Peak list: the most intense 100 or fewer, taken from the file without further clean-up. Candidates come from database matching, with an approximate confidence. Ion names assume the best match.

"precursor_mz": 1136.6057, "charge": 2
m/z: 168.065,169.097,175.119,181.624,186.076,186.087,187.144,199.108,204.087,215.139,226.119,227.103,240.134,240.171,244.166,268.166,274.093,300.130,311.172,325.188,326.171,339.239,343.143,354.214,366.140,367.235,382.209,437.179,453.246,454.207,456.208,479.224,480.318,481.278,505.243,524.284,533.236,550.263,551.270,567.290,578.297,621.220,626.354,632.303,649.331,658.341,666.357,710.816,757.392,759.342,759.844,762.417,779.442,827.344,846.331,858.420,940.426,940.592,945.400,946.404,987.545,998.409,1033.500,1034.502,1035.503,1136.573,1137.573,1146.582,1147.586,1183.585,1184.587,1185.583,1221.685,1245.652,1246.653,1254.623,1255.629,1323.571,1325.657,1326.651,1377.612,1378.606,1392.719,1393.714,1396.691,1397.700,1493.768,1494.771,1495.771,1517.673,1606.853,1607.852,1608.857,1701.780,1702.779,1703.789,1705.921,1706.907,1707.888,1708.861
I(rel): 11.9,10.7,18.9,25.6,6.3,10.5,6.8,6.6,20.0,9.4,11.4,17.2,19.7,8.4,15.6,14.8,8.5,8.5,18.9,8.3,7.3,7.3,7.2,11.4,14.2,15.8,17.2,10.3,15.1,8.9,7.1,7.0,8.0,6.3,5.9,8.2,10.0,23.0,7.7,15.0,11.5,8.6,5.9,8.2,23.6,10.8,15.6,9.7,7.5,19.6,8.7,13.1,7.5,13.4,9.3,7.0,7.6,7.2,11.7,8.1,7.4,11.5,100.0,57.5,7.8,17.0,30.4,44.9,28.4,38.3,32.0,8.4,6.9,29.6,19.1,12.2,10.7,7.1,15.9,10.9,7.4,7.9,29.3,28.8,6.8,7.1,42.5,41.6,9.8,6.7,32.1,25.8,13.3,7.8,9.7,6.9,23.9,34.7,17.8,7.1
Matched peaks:
y5	578.297
y9	1033.500
y10 +L	1146.582
y11 +V	1245.652
y12 +F	1392.719
y13 +T	1493.768
y14 +L	1606.853
y15 +V	1705.921
b2 +AN	186.087
b3 +N	300.130
b5 +PG	454.207
b6 +I	567.290
b7 +V	666.357
b8 +L	779.442
b5-NH3	437.179
b6-NH3	550.263
b7-NH3	649.331
b8-NH3	762.417
PGI internal	268.166
PGIV internal	367.235
NPGI internal	382.209
PTEQ internal	456.208
PGIVL internal	480.318
b6-NH3+i	551.270
y9+i	1034.502
y9+2i	1035.503
y10+i	1147.586
y11+i	1246.653
y12+i	1393.714
y13+i	1494.771
y13+2i	1495.771
y14+i	1607.852
y14+2i	1608.857
Match: ANNPGIVLTFVLPTEQSC[+57.0215]LAK
Match confidence: 0.98
PTMs: carbamidomethylation on C18
Mass error: +1.6 ppm
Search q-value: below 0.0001
Neutral mass: 2271.197 Da

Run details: The sample originates from Cricetulus griseus. Recorded for this sample: strain: CHO-K1GS (non-antibody producing); material: cell pellet; medium: CD FortiCHO with 4 mM L-glutamine; treatment: cycloheximide before harvest; dose: 100 µg/ml for 5 min; time: 96 h (exponential phase). The sample was digested using trypsin. Instrument used: Orbitrap Eclipse. Fragmentation used: HCD.